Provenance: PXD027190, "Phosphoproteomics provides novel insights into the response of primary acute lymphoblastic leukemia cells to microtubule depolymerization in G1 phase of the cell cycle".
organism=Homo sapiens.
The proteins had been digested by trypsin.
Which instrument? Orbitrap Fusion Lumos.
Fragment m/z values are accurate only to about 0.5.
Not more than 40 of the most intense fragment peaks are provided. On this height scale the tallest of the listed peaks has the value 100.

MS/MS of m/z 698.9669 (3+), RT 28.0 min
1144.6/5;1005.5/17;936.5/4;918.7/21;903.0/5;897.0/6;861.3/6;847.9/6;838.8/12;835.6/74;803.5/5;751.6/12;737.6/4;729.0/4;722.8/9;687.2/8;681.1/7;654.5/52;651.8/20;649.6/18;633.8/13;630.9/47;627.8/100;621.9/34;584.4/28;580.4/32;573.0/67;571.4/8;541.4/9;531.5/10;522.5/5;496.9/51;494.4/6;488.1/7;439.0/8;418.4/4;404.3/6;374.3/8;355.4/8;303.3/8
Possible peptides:
* (+229.16)-QNS(+79.97)PVTS(+79.97)PGSS(+79.97)PLAQR, 70%
* (+229.16)-QNS(+79.97)PVTSPGS(+79.97)S(+79.97)PLAQR, 10%
* (+229.16)-QNS(+79.97)PVT(+79.97)SPGSS(+79.97)PLAQR, 5%
Too few site-determining ions to place the modification firmly.
Observed mass: 2093.879 Da
Matched peaks (top candidate):
303.3  y2
374.3  y3
584.4  y5
751.6  y6
496.9  y9++
630.9  y11++
729.0  y13++
835.6  b5
936.5  b6
897.0  b14++
488.1  y9-H2O++
531.5  y10-H3PO4++
571.4  y10-H2O++
621.9  y11-H2O++
803.5  y14-H2O++
541.4  b3-H3PO4
737.6  b5-H3PO4
918.7  b6-H2O
1005.5  b7-H3PO4
847.9  b14-H3PO4++
580.4  y10++ or b9-H3PO4++
838.8  b6-H3PO4 or y7